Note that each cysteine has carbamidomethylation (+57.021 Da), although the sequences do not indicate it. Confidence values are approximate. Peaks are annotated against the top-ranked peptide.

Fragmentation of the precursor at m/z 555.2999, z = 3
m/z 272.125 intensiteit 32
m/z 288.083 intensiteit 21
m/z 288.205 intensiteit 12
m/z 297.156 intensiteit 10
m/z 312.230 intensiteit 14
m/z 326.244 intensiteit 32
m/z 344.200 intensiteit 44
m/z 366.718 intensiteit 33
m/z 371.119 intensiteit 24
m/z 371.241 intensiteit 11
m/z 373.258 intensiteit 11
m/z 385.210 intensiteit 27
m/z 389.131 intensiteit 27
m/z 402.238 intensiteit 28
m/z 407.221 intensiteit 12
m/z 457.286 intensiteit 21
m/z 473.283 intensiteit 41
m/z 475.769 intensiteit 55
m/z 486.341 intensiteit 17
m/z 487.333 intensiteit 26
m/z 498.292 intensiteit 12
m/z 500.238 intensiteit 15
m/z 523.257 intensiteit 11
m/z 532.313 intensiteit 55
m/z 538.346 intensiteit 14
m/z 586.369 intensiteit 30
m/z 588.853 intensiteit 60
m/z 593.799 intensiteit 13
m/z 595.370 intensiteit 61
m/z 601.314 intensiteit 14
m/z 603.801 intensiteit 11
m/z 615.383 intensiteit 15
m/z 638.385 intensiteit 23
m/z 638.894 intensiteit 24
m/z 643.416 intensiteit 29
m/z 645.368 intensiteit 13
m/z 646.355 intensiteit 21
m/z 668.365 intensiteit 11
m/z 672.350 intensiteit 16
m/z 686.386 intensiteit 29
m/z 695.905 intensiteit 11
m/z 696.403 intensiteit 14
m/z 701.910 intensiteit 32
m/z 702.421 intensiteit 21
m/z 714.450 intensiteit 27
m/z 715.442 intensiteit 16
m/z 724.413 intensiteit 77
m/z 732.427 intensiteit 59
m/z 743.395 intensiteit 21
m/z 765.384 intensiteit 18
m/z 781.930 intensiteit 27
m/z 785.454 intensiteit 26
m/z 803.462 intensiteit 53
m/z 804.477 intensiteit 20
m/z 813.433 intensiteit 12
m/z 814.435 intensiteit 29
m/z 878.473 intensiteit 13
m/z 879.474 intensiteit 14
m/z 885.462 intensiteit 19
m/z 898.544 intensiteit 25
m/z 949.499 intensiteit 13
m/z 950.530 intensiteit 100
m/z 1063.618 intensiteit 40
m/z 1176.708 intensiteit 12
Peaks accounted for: y2 +LR (288.205); y4 +HL (538.346); y5 +G (595.370); y6 +H (732.427); y6++ (366.718); y7 +A (803.462); y7++ (402.238); y8 +F (950.530); y8++ (475.769); y9 +I (1063.618); y9++ (532.313); y10 +L (1176.708); y10++ (588.853); y11++ +V (638.385); y12++ +D (695.905); y13++ +G (724.413); y14++ +D (781.930); b4 (389.131); b4-H2O (371.119); int. GDV (272.125); int. DGD (288.083); int. VLI (326.244); int. GDVL (385.210); y12++ isotope (696.403)
Likeliest peptide: TDGDVLIFAHGHLLR, almost certain
Modified residues: none | Molecular formula: C75H118N22O21 | Monoisotopic mass: 1662.8842 Da | Error: -3.8 ppm | Backbone bonds with an ion: 12 of 14 | Precursor neutral mass: 1662.878 Da

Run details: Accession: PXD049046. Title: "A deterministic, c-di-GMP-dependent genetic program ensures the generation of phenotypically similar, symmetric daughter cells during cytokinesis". The sample is from Myxococcus xanthus. Sample details: material: cells; treatment: biotin 100 µM and cephalexin 35 µg/ml; time: 4 h; medium: 1% CTT liquid medium; extract: streptavidin enrichment of biotinylated proteins, on-bead tryptic digest. Proteolysis was carried out with trypsin. The mass spectrometer used was Orbitrap Exploris 480, with HCD as the fragmentation method.